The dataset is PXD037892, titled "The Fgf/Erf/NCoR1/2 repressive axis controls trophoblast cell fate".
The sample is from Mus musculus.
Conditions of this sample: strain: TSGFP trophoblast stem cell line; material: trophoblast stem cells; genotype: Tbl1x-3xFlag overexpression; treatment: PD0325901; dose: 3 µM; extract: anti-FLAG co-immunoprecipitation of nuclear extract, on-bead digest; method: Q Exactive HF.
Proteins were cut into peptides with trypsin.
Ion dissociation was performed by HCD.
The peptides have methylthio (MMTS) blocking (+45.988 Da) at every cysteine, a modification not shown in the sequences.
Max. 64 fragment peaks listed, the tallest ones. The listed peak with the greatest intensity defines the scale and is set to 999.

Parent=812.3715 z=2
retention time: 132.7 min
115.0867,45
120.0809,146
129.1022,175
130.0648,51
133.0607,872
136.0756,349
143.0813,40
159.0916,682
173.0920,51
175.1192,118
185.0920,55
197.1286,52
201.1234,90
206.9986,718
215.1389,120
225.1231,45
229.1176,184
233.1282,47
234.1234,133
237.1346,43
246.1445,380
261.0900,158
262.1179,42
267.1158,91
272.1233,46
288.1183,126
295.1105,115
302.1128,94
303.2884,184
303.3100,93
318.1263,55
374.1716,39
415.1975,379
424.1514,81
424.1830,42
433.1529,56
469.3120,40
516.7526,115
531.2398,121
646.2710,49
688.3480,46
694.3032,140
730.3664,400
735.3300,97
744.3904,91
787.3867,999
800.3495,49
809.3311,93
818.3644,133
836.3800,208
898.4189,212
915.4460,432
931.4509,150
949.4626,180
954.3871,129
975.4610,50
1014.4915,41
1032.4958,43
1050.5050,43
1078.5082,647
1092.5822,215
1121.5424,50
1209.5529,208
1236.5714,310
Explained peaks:
ion	m/z
y1	175.1192
y7	730.3664
y8	787.3867
y9	915.4460
y10	1078.5082
y11	1209.5529
b2	229.1176
b3	415.1975
y9-NH3	898.4189
y10-NH3(2+)	531.2398
a2	201.1234
internal-MY-CO	267.1158
internal-MY	295.1105
internal-DW	302.1128
internal-WM	318.1263
internal-DWM	433.1529
immonium Y	136.0756
immonium W	159.0916
First choice: LDWMYQGPGGMVNR
How sure: firm, 99%
PTMs: none
Precursor mass error: -3.0 ppm
Explained intensity: 46%
Cleavages seen: 7 of 13
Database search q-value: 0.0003
From protein: Pre-mRNA-splicing factor CWC25 homolog (Cwc25, Q9DBF7)
Residues: 70-83
Species: Mus musculus
Neutral mass: 1622.728 Da